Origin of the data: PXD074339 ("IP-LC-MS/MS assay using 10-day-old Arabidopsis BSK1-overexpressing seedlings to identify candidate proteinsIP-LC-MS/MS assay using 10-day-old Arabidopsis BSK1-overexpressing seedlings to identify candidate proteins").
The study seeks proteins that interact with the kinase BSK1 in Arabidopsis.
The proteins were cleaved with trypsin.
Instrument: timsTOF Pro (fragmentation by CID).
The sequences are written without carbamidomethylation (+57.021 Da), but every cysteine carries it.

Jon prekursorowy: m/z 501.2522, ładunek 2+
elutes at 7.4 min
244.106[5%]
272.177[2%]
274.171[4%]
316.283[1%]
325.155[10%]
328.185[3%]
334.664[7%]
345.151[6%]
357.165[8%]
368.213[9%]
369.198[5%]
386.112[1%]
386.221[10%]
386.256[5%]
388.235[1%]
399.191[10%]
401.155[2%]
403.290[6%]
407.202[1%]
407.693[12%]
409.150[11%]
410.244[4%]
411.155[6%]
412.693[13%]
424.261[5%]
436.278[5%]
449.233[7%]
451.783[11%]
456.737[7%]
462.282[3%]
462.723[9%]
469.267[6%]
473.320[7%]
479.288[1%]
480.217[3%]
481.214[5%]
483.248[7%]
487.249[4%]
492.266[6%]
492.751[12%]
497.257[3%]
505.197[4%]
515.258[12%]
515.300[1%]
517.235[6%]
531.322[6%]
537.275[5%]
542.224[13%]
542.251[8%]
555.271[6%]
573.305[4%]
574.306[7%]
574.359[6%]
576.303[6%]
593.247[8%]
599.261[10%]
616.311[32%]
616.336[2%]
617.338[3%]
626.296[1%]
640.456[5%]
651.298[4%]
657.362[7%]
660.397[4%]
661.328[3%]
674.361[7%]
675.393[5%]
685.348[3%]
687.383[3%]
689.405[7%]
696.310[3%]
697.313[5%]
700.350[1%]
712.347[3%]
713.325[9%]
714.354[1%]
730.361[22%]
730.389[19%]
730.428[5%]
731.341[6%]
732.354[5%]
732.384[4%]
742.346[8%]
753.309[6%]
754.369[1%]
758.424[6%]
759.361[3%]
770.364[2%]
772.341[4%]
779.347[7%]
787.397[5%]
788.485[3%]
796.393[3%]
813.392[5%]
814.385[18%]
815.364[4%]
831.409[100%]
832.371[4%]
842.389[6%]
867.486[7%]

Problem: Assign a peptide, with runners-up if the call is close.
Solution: AVTNTENPR
Reliability: 0.99

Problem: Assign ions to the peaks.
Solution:
- y2, 272.177
- y3, 386.221
- y4, 515.258
- y5, 616.311
- y6, 730.361
- y7, 831.409
- b5, 487.249
- y3-17, 369.198
- y4-18, 497.257
- y6-18, 712.347
- y6-17, 713.325
- y6-17^2, 357.165
- y7-18, 813.392
- y7-17, 814.385
- y7-18^2, 407.202
- y7-17^2, 407.693
- y8-18^2, 456.737
- b6-17, 599.261
- p-17^2, 492.751